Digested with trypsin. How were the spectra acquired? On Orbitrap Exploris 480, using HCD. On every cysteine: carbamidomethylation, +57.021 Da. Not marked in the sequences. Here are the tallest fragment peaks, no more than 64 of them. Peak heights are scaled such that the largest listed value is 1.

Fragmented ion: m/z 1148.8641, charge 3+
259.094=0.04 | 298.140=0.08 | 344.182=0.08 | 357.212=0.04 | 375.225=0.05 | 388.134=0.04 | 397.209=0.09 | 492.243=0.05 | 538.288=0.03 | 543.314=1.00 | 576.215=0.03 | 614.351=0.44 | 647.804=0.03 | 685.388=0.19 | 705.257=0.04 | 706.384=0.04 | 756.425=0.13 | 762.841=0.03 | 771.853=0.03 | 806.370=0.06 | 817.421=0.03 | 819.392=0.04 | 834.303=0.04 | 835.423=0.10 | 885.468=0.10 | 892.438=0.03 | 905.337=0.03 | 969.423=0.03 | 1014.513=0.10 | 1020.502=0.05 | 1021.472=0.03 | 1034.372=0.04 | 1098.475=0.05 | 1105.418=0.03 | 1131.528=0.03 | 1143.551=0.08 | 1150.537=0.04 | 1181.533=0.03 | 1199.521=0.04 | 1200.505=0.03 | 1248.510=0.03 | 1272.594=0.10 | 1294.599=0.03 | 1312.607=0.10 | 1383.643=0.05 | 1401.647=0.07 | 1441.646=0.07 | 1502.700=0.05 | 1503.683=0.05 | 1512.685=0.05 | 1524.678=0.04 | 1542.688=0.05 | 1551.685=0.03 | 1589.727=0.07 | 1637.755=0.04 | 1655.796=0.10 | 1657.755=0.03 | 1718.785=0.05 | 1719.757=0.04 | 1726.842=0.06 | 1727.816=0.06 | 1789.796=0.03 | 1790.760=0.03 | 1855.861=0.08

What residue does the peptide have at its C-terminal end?
Lysine (K)

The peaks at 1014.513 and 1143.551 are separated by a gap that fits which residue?
The peaks are 129.038 apart, matching glutamate (E) with residue mass 129.043.

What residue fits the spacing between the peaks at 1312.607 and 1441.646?
The distance between the peaks is 129.039, which fits the residue mass of glutamate (E), 129.043.

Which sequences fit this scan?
{"LETPPPAEGGAEYETLAESTEEEEEAAAPAEVK": "99%"}

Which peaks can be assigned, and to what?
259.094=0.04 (EE internal) | 298.140=0.08 (PAE internal) | 344.182=0.08 (b3) | 357.212=0.04 (y3-H2O) | 375.225=0.05 (y3) | 388.134=0.04 (EEE internal) | 397.209=0.09 (PAEV internal) | 492.243=0.05 (PPPAE internal) | 538.288=0.03 (b5) | 543.314=1.00 (y5) | 576.215=0.03 (unknown) | 614.351=0.44 (y6) | 647.804=0.03 (unknown) | 685.388=0.19 (y7) | 705.257=0.04 (unknown) | 706.384=0.04 (b7) | 756.425=0.13 (y8) | 762.841=0.03 (unknown) | 771.853=0.03 (unknown) | 806.370=0.06 (unknown) | 817.421=0.03 (unknown) | 819.392=0.04 (unknown) | 834.303=0.04 (unknown) | 835.423=0.10 (b8) | 885.468=0.10 (y9) | 892.438=0.03 (b9) | 905.337=0.03 (unknown) | 969.423=0.03 (unknown) | 1014.513=0.10 (y10) | 1020.502=0.05 (b11) | 1021.472=0.03 (unknown) | 1034.372=0.04 (unknown) | 1098.475=0.05 (unknown) | 1105.418=0.03 (unknown) | 1131.528=0.03 (b12-H2O) | 1143.551=0.08 (y11) | 1150.537=0.04 (unknown) | 1181.533=0.03 (unknown) | 1199.521=0.04 (unknown) | 1200.505=0.03 (unknown) | 1248.510=0.03 (unknown) | 1272.594=0.10 (y12) | 1294.599=0.03 (b13-H2O) | 1312.607=0.10 (b13) | 1383.643=0.05 (y13-H2O) | 1401.647=0.07 (y13) | 1441.646=0.07 (b14) | 1502.700=0.05 (y14) | 1503.683=0.05 (unknown) | 1512.685=0.05 (unknown) | 1524.678=0.04 (b15-H2O) | 1542.688=0.05 (b15) | 1551.685=0.03 (unknown) | 1589.727=0.07 (y15) | 1637.755=0.04 (b16-H2O) | 1655.796=0.10 (b16) | 1657.755=0.03 (unknown) | 1718.785=0.05 (unknown) | 1719.757=0.04 (unknown) | 1726.842=0.06 (unknown) | 1727.816=0.06 (unknown) | 1789.796=0.03 (y17) | 1790.760=0.03 (unknown) | 1855.861=0.08 (b18)

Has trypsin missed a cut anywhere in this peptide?
Count: 0.

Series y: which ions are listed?
y3, y5, y6, y7, y8, y9, y10, y11, y12, y13, y14, y15 and y17.

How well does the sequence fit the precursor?
Calculated m/z 1148.8615 implies an error of +2.2 ppm.

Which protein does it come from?
Valine--tRNA ligase (valS, Q1D3Z2), residues 979 to 1011.